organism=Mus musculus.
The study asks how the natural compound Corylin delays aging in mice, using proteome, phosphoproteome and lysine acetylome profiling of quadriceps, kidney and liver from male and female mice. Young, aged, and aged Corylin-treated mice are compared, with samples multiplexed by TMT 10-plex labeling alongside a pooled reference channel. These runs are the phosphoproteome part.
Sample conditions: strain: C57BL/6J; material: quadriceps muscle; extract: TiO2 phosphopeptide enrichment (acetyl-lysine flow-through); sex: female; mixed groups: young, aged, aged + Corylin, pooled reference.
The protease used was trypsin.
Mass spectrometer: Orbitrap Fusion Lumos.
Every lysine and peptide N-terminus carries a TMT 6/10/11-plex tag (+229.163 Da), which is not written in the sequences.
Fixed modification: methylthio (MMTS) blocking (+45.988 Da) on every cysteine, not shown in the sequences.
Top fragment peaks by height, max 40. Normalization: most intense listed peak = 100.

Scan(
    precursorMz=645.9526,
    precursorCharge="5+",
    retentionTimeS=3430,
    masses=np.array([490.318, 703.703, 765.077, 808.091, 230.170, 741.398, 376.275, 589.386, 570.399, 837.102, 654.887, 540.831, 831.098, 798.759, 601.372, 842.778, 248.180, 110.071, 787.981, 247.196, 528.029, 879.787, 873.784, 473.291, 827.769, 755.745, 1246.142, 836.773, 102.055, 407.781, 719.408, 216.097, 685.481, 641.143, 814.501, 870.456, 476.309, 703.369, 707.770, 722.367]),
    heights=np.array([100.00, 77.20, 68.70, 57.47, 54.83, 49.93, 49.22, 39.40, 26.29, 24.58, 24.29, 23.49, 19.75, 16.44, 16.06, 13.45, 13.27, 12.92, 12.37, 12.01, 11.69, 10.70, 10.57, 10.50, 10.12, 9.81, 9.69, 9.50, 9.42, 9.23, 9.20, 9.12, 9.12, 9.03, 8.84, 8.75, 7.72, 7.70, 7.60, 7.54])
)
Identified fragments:
ion	m/z
immonium E	102.055
immonium H	110.071
int SQ	216.097
whole tag	230.170
y1	376.275
b3 2+	407.781
y2-NH3	473.291
b4 2+	476.309
y2	490.318
b5 2+	540.831
y3	589.386
b7 2+	654.887
b14 3+	703.703
b8 2+	719.408
b15 3+	741.398
b16 3+	765.077
b17 3+	808.091
b18 3+	837.102
b19 3+	879.787
b18-H2O 2+	1246.142
Proposed peptide: KVQHELDEAEERADIAESQVNK
Chance of being right: 0.99
PTMs: only the fixed ones
Elemental formula: C129[13C]12H232N35[15N]3O47
Monoisotopic mass: 3224.7246 Da
Precursor error: +0.6 ppm
Explained intensity: 73%
Backbone bonds with an ion: 13 of 21
Observed mass: 3224.727 Da
Residues whose order the peaks leave open: K1-Q3, L6-D7, A9-D14